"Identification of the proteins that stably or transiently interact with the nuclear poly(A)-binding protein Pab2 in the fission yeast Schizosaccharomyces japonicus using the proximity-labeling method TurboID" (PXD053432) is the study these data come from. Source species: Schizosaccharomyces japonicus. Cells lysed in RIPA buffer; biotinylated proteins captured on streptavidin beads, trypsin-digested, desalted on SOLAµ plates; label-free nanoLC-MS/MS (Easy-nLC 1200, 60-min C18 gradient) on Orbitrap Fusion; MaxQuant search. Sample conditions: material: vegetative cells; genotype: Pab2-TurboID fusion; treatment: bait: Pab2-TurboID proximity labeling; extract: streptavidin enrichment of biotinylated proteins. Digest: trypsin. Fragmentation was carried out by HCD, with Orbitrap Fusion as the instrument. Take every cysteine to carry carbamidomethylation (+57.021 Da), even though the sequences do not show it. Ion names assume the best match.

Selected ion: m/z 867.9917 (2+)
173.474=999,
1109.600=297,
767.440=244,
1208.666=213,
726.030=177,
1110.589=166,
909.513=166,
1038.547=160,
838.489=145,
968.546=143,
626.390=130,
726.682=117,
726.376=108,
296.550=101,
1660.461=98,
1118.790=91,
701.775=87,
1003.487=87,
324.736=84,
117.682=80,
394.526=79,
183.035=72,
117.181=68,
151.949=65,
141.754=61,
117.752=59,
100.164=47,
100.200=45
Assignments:
y13: 1109.600
y9: 767.440
y14: 1208.666
y11: 909.513
y12: 1038.547
y10: 838.489
b10: 968.546
b6: 626.390
Sequences that fit: {"KVEAVVAEAAPAAAAAPAK": "highly likely"}
Mods: none | Molecular formula: C77H131N21O24 | Calculated monoisotopic mass: 1733.9676 Da | Mass error: +0.7 ppm | Explained intensity: 36% | Bond coverage: 6 of 18 | Source protein: Uncharacterized protein (SJAG_01247, B6K058) | Taxon: Schizosaccharomyces japonicus | Measured neutral mass: 1733.969 Da | Stretches of unproven order: K1-V5, P11-K19